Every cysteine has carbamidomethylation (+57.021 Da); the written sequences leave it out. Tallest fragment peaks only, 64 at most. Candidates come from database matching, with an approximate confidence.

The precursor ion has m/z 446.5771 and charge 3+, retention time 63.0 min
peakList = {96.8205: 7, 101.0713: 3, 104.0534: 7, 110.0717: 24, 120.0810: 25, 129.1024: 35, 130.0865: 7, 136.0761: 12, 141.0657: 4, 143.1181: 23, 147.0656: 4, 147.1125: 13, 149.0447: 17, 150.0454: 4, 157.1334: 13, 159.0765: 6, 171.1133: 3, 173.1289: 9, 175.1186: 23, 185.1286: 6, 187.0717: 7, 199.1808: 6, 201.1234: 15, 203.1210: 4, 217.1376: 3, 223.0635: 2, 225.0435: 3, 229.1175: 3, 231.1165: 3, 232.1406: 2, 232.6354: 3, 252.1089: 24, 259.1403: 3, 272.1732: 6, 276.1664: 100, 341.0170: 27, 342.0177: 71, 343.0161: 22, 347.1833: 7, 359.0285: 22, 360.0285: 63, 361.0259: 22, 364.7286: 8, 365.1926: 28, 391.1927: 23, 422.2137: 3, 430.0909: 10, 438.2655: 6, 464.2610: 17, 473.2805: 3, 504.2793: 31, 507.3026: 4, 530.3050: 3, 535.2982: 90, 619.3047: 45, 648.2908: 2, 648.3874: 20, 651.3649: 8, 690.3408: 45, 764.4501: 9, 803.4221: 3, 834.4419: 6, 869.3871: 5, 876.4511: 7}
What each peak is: immonium H at 110.0717; int VA-CO at 143.1181; int AI-CO at 157.1334; int AD-CO at 159.0765; int VA at 171.1133; y1 at 175.1186; int AI at 185.1286; int AD at 187.0717; int DI-CO at 201.1234; int DI at 229.1175; b4(2+) at 232.6354; b2 at 252.1089; y2-NH3 at 259.1403; y2 at 276.1664; b3-H2O at 347.1833; b3 at 365.1926; y3 at 391.1927; b4 at 464.2610; y4 at 504.2793; a5 at 507.3026; b5 at 535.2982; y5 at 619.3047; b6 at 648.3874; y6 at 690.3408; y7 at 803.4221; b8 at 834.4419
Leading candidate: HNIVAIADIDTR - 0.99
Chemical formula: C57H96N18O19
Matched intensity: 55%
Backbone bonds with an ion: 10 of 11
Stretches of unproven order: H1-N2

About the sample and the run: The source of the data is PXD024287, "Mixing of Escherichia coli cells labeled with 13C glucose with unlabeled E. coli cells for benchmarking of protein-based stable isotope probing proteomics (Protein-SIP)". Organism of origin: Escherichia coli. Experimental condition: strain: K-12; material: cell pellet; medium: M9 minimal medium with glucose. The sample was digested using trypsin. Mass spectrometer: Q Exactive Plus. Fragmentation method: HCD.